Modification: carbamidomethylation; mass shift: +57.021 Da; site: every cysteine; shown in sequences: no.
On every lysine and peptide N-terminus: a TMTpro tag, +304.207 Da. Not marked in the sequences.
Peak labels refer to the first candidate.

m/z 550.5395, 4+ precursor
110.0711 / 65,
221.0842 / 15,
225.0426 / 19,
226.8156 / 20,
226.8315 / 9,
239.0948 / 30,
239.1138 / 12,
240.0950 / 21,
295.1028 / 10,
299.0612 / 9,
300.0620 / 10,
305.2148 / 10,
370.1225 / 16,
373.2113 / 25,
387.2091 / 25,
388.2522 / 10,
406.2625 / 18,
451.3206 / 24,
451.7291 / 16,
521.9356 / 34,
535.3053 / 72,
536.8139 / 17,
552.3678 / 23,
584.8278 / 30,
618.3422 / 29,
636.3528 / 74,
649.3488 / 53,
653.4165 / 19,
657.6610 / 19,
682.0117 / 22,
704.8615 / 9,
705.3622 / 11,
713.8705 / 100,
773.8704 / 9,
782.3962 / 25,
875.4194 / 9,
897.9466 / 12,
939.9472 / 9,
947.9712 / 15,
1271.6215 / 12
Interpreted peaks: 451.3206: y1, 552.3678: y2, 653.4165: y3, 584.8278: y7²⁺, 649.3488: y8²⁺, 713.8705: y9²⁺, 782.3962: y10²⁺, 521.9356: y10³⁺, 406.2625: b1, 535.3053: b2, 636.3528: b3, 387.2091: b4²⁺, 451.7291: b5²⁺, 773.8704: b10²⁺, 704.8615: y9-H2O²⁺, 705.3622: y9-NH3²⁺, 618.3422: b3-H2O, 239.1138: internal TH, 110.0711: imm H, 305.2148: cleaved tag
Peptide call: TETHEEERTETTK (almost certain, 99%)
Chemical formula: C79[13C]14H153N21[15N]4O35
Calculated mass: 2198.1312 Da
Mass error: -1.0 ppm
Taxon: Bdellovibrio bacteriovorus

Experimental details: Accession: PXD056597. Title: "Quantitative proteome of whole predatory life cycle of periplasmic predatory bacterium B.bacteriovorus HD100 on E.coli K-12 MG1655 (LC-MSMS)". Biological source: Bdellovibrio bacteriovorus HD100. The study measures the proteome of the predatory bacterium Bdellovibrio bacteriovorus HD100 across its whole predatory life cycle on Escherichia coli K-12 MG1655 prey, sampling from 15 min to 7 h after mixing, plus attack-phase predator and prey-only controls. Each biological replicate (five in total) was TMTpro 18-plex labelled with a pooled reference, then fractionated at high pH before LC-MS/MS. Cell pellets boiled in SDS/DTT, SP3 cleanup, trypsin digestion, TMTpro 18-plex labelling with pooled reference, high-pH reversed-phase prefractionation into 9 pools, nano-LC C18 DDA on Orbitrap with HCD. Conditions of this sample: strain: HD100 and K-12 MG1655; material: cell pellet; genotype: wild type; medium: Ca/HEPES buffer. The peptides come from proteins digested with trypsin. Instrument = Orbitrap Fusion Lumos.